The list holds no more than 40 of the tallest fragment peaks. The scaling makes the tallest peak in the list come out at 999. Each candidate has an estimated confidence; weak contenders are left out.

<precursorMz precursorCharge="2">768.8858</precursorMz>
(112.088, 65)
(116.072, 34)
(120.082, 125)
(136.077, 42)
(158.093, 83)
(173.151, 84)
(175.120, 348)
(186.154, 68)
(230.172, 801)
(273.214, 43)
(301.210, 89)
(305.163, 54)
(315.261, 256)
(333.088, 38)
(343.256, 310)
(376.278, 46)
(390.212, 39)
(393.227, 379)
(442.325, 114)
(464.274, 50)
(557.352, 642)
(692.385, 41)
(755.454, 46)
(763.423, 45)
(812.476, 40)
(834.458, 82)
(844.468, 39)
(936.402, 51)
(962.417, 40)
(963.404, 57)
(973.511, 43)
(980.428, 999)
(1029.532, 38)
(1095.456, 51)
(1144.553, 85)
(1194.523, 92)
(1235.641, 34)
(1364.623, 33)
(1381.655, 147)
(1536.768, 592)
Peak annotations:
| m/z | ion |
|---|---|
| 175.12 | y1 +R |
| 393.23 | y3 +AF |
| 980.43 | y9 |
| 1095.46 | y10 +D |
| 1194.52 | y11 +V |
| 343.26 | b1 +[+229.1629]-I |
| 442.33 | b2 +V |
| 557.35 | b3 +D |
| 755.45 | b5 +PT |
| 812.48 | b6 +G |
| 1029.53 | b8 +C[+57.0215]G |
| 1144.55 | b9 +D |
| 158.09 | y1-NH3 |
| 305.16 | y2-NH3 |
| 962.42 | y9-H2O |
| 963.40 | y9-NH3 |
| 315.26 | a1 |
| 1536.77 | prec |
| 333.09 | int C[+57.0215]GD |
| 112.09 | Imm-R-NH3 |
| 120.08 | Imm-F |
| 230.17 | tag ion |
Possible identities: {"[+229.1629]-IVDPTGC[+57.0215]GDAFR": 0.99}
Mods: a TMT 6/10/11-plex tag on the N-terminus and carbamidomethylation on C7 | Formula: C63[13C]4H106N17[15N]O21S | Calculated mass: 1535.7605 Da | Precursor error: -2.3 ppm | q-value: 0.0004 | Protein match: Carbohydrate kinase family protein (H16_A3176, Q0K6X0) | Organism: Cupriavidus necator | Precursor neutral mass: 1535.757 Da | Residues the ladder does not order: P4-T5, C7-G8, A10-F11

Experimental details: Material from Cupriavidus necator H16 was analysed. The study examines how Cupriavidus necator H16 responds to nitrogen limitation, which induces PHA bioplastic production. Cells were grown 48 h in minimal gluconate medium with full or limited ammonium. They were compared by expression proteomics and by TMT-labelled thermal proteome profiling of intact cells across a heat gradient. The sample: strain: H16; material: cells. Proteins were cut into peptides with trypsin. The instrument used was Q Exactive. Processing: isotope clusters collapsed and converted to charge 1; other peaks left as measured.